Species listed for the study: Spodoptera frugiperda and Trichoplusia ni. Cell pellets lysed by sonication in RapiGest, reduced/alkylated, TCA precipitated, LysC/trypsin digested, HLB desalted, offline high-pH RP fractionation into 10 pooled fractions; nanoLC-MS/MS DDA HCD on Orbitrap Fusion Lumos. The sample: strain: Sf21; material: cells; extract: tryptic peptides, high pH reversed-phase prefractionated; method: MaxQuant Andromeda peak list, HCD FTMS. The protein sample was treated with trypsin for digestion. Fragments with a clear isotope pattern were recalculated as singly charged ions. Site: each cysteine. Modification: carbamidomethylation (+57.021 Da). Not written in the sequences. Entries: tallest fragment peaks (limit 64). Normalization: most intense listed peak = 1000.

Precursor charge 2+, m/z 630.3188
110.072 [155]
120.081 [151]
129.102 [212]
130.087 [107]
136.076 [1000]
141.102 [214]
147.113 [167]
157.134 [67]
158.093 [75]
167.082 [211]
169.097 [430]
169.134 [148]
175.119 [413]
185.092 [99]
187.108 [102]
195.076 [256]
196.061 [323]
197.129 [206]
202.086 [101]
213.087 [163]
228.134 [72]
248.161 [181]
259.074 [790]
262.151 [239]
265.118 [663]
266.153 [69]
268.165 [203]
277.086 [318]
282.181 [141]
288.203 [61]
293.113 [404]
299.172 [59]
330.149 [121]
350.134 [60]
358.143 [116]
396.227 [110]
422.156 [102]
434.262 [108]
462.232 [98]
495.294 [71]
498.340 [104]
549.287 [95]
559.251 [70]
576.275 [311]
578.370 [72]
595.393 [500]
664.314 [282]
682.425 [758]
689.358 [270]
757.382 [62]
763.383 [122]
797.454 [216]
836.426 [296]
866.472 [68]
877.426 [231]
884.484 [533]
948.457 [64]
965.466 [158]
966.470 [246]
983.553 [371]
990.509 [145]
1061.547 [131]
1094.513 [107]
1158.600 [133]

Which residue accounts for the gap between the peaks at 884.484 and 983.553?
The spacing of 99.069 matches valine (V), whose residue mass is 99.068.

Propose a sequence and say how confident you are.
EM[+15.9949]VSDSPPLLR [0.99]

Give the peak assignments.
b2-H2O at 259.074, y6 at 682.425, y8 at 884.484, y5 at 595.393, y1 at 175.119, y9 at 983.553, b2 at 277.086, y7 at 797.454, b2-CH4SO at 213.087, b3-H2O at 358.143, y4 at 498.340, y1-NH3 at 158.093, y5-NH3 at 578.370, y8-H2O at 866.472, y2 at 288.203

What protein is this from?
Integrator complex subunit 1 isoform X1 (LOC118275732, A0A9R0EVC6, Spodoptera frugiperda), residues 390 to 400 (shared; other genes: 2).